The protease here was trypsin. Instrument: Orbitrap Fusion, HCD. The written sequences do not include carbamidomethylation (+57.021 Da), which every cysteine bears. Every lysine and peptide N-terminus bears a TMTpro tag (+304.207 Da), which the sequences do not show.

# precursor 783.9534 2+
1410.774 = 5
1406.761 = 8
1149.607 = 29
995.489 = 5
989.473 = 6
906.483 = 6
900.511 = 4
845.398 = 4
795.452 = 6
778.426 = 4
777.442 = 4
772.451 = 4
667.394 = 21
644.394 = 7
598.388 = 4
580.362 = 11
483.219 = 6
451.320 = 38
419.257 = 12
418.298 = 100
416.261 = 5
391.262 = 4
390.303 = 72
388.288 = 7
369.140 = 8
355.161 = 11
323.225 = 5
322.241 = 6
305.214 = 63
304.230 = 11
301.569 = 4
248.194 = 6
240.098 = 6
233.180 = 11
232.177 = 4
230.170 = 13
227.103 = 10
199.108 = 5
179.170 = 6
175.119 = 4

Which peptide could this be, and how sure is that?
LPEQQSEK
How sure: high, 99%

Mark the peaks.
b1 418.298
a1 390.303
cleaved tag 305.214
y1 451.320
y7 1149.607
y3 667.394
y2 580.362
PEQ internal 355.161
PE internal 227.103
b3 644.394
y5-NH3 906.483
y4 795.452
PEQQ internal 483.219
PE-CO internal 199.108
y4-NH3 778.426
b4 772.451
b5 900.511
y4-H2O 777.442

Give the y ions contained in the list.
y1, y2, y3, y4 and y7.

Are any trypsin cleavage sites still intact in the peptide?
No missed sites.